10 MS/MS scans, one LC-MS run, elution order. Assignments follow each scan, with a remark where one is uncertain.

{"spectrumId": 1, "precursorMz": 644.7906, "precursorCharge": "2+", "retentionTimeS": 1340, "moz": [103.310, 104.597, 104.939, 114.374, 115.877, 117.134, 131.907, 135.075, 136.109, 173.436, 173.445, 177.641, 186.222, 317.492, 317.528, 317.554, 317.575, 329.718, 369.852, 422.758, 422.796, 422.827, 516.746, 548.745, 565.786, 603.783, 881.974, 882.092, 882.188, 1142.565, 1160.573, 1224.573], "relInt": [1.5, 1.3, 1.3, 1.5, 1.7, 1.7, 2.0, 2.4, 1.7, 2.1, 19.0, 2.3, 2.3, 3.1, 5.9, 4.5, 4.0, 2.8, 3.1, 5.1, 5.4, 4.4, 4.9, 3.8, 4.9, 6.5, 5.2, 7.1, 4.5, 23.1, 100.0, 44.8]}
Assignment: unknown

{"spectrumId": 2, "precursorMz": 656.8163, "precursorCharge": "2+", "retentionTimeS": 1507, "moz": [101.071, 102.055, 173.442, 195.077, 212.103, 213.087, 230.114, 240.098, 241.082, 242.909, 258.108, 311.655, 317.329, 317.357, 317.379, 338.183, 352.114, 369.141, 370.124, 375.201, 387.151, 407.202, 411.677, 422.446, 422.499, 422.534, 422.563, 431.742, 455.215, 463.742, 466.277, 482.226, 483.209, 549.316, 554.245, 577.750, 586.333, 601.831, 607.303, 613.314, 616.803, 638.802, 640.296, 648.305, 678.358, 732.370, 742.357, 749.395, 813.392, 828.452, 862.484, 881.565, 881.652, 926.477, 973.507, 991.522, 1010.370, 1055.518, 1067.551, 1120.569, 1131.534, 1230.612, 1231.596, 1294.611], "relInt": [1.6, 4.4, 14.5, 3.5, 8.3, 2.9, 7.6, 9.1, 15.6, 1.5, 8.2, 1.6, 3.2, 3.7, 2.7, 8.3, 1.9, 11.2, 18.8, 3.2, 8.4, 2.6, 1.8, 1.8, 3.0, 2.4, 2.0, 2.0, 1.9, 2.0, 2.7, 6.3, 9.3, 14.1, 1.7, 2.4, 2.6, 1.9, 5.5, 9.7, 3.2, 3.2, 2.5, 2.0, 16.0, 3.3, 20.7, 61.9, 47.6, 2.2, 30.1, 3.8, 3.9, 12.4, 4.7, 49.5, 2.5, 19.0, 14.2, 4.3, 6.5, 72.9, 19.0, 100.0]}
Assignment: QEELAEM[Oxidation]KRY
Certainty: 99%
Molecular formula: C55H89N15O20S
Calculated monoisotopic mass: 1311.6129 Da
Intensity explained: 59%
Residues the ladder does not order: Q1-E2, R9-Y10
Labelled peaks: 749.395 [y6-CH4SO], 991.522 [y8-CH4SO], 813.392 [y6], 862.484 [y7-CH4SO], 742.357 [y5], 1055.518 [y8], 370.124 [b3-NH3], 678.358 [y5-CH4SO], 241.082 [b2-NH3], 1067.551 [b9-CH4SO], 549.316 [y4-CH4SO], 926.477 [y7], 369.141 [b3-H2O], 613.314 [y4], 483.209 [b4-NH3], 240.098 [b2-H2O], 387.151 [b3], 338.183 [y2], 258.108 [b2], 230.114 [a2], 482.226 [b4-H2O], 102.055 [Imm-E], 1120.569 [y9-CH4SO], 375.201 [y6-CH4SO^2], 466.277 [y3], 407.202 [y6^2], 431.742 [y7-CH4SO^2], 463.742 [y7^2], 648.305 [prec-NH3^2], 554.245 [b5-NH3], 101.071 [a1]

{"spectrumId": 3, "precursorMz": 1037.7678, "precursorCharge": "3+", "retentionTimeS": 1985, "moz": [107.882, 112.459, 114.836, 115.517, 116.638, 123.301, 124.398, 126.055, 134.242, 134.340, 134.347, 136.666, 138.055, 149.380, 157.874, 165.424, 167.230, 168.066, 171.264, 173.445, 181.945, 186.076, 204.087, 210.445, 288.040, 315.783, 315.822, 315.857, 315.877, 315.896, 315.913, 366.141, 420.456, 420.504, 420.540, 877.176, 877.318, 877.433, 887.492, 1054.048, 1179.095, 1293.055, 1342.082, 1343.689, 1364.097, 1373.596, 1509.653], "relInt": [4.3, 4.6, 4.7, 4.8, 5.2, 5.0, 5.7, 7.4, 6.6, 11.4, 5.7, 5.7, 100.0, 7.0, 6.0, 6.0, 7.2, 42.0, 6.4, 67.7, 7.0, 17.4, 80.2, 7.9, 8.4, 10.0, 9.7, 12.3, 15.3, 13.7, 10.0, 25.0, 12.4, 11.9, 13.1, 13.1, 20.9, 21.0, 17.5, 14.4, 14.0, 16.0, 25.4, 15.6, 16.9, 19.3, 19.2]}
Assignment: none found

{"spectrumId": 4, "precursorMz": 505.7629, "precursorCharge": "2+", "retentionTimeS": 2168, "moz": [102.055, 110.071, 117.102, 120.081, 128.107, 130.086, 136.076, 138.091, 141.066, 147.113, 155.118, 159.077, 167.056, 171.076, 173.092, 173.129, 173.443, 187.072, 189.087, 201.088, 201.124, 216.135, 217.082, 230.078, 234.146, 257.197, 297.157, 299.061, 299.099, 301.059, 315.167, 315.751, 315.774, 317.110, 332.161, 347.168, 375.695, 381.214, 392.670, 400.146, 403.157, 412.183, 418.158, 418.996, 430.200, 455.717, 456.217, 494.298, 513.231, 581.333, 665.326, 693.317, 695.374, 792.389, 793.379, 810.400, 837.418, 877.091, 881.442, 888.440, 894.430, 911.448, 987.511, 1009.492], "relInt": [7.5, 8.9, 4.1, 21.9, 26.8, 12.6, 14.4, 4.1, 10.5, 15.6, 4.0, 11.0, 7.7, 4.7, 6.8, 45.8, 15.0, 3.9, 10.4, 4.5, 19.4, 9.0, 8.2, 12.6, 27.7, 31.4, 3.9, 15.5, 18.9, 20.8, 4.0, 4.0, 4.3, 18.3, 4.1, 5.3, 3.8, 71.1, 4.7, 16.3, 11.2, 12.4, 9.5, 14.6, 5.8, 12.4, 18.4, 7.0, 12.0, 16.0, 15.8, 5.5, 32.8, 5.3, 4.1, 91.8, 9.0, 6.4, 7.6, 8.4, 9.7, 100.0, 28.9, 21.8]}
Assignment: VTDNSIFSK
Certainty: 99%
Molecular formula: C44H71N11O16
Calculated monoisotopic mass: 1009.5080 Da
Intensity explained: 58%
Residues the ladder does not order: none
Labelled peaks: 911.448 [y8], 810.400 [y7], 381.214 [y3], 173.129 [a2], 695.374 [y6], 234.146 [y2], 120.081 [Imm-F], 201.124 [b2], 299.099 [internal DNS-H2O], 317.110 [internal DNS], 581.333 [y5], 147.113 [y1], 230.078 [internal DN], 130.086 [y1-NH3], 412.183 [b4-H2O], 189.087 [internal TD-CO], 894.430 [y8-NH3], 418.158 [internal TDNS], 216.135 [y2-H2O], 217.082 [internal TD], 494.298 [y4], 792.389 [y7-H2O], 793.379 [y7-NH3], 315.167 [internal NSI], 297.157 [internal NSI-H2O]

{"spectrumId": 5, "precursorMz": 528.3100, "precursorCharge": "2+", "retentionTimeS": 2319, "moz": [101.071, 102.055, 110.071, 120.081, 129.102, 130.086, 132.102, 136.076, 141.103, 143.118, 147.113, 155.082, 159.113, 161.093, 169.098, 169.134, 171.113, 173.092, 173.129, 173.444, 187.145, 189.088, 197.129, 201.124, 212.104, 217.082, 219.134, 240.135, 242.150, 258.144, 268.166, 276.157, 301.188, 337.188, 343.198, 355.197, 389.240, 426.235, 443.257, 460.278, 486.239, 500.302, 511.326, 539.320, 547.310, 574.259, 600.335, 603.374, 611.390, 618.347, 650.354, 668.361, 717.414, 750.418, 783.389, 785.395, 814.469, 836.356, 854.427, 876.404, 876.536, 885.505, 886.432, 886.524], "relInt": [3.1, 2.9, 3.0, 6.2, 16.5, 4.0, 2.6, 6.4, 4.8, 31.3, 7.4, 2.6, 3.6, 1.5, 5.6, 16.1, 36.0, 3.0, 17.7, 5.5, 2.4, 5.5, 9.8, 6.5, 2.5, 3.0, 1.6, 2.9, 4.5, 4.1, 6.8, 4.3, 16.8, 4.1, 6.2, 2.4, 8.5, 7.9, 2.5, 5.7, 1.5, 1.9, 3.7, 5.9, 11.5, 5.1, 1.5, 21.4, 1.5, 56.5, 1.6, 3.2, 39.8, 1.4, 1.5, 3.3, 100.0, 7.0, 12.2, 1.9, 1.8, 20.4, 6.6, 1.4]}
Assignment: AVAPVASALEK
Certainty: 99%
Molecular formula: C47H82N12O15
Calculated monoisotopic mass: 1054.6023 Da
Intensity explained: 70%
Residues the ladder does not order: A1-V2
Labelled peaks: 814.469 [y8], 618.347 [y6], 717.414 [y7], 171.113 [b2], 143.118 [a2], 885.505 [y9], 129.102 [y1-H2O], 169.134 [internal PV-CO], 547.310 [y5], 197.129 [internal PV], 389.240 [y3], 426.235 [internal PVASA], 147.113 [y1], 268.166 [internal VAP], 343.198 [internal ASAL], 539.320 [internal PVASAL], 460.278 [y4], 169.098 [internal AP], 141.103 [internal AP-CO], 242.150 [b3], 276.157 [y2], 258.144 [y2-H2O], 130.086 [y1-NH3], 102.055 [Imm-E], 443.257 [y9^2], 355.197 [internal PVAS], 600.335 [y6-H2O]

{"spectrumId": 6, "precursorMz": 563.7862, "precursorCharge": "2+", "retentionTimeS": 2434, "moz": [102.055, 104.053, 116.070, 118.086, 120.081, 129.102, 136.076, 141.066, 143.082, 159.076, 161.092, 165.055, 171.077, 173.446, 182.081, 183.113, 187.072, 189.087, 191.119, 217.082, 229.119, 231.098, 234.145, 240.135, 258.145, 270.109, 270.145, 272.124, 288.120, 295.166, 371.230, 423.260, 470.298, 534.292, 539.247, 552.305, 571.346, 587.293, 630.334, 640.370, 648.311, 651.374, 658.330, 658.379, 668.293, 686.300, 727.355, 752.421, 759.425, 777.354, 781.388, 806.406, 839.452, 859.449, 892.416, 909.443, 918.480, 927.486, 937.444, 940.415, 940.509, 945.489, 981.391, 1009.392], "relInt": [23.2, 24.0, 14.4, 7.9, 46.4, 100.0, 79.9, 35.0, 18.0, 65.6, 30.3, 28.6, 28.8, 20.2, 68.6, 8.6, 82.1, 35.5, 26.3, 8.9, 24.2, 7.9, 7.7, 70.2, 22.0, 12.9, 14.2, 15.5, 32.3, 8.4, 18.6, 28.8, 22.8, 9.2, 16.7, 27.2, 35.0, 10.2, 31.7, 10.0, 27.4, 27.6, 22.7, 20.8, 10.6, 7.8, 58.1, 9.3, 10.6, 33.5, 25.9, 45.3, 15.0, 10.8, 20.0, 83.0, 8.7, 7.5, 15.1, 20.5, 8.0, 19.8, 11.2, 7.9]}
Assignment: GETSTVEKLY
Certainty: 99%
Molecular formula: C49H79N11O19
Calculated monoisotopic mass: 1125.5554 Da
Intensity explained: 34%
Residues the ladder does not order: G1-E2
Labelled peaks: 187.072 [b2], 136.076 [Imm-Y], 182.081 [y1], 159.076 [a2], 288.120 [b3], 423.260 [y3], 651.374 [y5], 552.305 [y4], 102.055 [Imm-E], 470.298 [internal VEKL], 945.489 [b9], 371.230 [internal EKL], 839.452 [y7], 270.109 [b3-H2O], 752.421 [y6], 534.292 [y4-H2O], 295.166 [y2], 940.509 [y8], 686.300 [b7-H2O], 927.486 [b9-H2O]

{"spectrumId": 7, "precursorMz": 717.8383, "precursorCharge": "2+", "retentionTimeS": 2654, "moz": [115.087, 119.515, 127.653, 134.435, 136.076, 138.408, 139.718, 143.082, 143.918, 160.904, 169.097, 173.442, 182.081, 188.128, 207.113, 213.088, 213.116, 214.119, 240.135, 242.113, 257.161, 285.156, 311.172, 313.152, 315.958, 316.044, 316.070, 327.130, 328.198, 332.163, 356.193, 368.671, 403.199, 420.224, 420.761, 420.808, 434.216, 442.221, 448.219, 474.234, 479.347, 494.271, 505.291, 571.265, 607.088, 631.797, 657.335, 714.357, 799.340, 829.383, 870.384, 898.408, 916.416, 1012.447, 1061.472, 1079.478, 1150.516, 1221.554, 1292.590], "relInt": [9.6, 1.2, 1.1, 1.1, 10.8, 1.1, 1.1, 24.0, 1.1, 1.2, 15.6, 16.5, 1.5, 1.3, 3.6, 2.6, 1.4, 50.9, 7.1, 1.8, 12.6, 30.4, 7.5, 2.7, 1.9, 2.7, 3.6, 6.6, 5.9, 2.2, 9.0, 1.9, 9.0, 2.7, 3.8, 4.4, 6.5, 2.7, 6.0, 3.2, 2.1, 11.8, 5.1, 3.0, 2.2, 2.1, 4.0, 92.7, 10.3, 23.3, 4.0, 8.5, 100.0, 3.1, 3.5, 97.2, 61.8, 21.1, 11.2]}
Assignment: AAAAAYSDGYGRVY
Certainty: 99%
Molecular formula: C64H91N17O21
Calculated monoisotopic mass: 1433.6575 Da
Intensity explained: 80%
Residues the ladder does not order: G11-V13
Labelled peaks: 916.416 [y8], 1079.478 [y9], 714.357 [y6], 1150.516 [y10], 214.119 [b3], 285.156 [b4], 143.082 [b2], 829.383 [y7], 1221.554 [y11], 257.161 [a4], 494.271 [y4], 1292.590 [y12], 136.076 [Imm-Y], 115.087 [a2], 356.193 [b5], 898.408 [y8-H2O], 434.216 [internal GYGR], 328.198 [a5], 657.335 [y5], 1061.472 [y9-H2O], 420.224 [y3-NH3], 182.081 [y1]

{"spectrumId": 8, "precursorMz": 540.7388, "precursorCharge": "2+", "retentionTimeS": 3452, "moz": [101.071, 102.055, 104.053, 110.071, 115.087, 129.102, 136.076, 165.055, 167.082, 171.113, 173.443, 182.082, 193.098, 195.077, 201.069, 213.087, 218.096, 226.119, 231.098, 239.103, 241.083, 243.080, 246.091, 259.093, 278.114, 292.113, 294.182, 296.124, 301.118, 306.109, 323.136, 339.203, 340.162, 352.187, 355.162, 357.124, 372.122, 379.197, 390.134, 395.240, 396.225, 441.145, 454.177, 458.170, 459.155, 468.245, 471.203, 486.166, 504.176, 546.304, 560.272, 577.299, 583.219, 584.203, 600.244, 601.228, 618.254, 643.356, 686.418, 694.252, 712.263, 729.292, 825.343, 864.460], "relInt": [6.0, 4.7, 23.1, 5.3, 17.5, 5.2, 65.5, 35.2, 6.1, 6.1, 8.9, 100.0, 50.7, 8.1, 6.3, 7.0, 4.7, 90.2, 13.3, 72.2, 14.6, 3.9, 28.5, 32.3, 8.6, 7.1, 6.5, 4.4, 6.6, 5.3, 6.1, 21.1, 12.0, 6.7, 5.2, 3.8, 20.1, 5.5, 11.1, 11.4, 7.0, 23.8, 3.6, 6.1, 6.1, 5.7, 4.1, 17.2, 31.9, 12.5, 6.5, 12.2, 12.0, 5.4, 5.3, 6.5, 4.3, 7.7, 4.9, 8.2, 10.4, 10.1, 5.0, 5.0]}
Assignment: EEMNPQLGY
Certainty: 99%
Molecular formula: C46H69N11O17S
Calculated monoisotopic mass: 1079.4594 Da
Intensity explained: 68%
Residues the ladder does not order: none
Labelled peaks: 182.082 [y1], 226.119 [internal PQ], 239.103 [y2], 136.076 [Imm-Y], 259.093 [b2], 504.176 [b4], 246.091 [internal MN], 104.053 [Imm-M], 339.203 [internal PQL], 372.122 [b3-H2O], 486.166 [b4-H2O], 241.083 [b2-H2O], 231.098 [a2], 577.299 [y5], 583.219 [b5-H2O], 340.162 [internal NPQ], 390.134 [b3], 712.263 [b6-NH3], 729.292 [b6], 396.225 [internal PQLG], 352.187 [y3], 560.272 [y5-NH3], 601.228 [b5], 171.113 [internal LG], 101.071 [Imm-Q], 584.203 [b5-NH3], 825.343 [b7-NH3], 218.096 [internal MN-CO], 102.055 [a1], 471.203 [internal MNPQ]

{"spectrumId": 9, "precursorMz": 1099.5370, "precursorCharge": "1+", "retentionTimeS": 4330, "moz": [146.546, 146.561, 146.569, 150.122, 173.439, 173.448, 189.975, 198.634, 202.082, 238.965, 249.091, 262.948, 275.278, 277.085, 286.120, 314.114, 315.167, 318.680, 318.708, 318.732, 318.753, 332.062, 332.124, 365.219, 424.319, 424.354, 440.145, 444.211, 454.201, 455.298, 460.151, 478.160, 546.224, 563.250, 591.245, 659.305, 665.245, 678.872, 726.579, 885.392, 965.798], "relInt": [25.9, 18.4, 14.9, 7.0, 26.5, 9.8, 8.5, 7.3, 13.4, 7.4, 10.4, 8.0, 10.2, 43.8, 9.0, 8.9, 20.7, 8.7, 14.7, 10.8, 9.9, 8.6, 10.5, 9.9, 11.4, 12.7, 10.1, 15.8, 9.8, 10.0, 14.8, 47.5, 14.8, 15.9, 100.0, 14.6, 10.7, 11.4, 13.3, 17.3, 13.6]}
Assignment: M[Oxidation]ESNLIITY
Certainty: 90%
Molecular formula: C48H78N10O17S
Calculated monoisotopic mass: 1098.5267 Da
Intensity explained: 40%
Residues the ladder does not order: M1-E2, S3-N4, I6-Y9
Labelled peaks: 591.245 [b5], 478.160 [b4], 277.085 [b2], 315.167 [internal SNL], 563.250 [a5], 444.211 [internal ESNL], 460.151 [b4-H2O], 249.091 [a2]

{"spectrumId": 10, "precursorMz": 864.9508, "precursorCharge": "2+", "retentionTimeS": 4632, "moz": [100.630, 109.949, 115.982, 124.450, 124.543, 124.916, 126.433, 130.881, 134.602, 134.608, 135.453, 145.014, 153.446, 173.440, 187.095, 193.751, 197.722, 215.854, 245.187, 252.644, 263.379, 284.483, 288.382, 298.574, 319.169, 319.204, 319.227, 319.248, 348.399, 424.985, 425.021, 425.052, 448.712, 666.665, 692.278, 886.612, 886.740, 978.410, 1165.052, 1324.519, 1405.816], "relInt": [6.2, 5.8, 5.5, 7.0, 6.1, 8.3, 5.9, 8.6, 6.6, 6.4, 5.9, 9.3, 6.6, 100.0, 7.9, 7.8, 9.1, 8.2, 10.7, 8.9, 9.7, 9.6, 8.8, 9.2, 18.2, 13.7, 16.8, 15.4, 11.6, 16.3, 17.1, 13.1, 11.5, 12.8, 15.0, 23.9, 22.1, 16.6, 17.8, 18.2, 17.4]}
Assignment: not identified

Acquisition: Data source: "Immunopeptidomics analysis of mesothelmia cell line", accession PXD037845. Sample origin: Homo sapiens. No protease was used to prepare these peptides. Instrument = Orbitrap Fusion.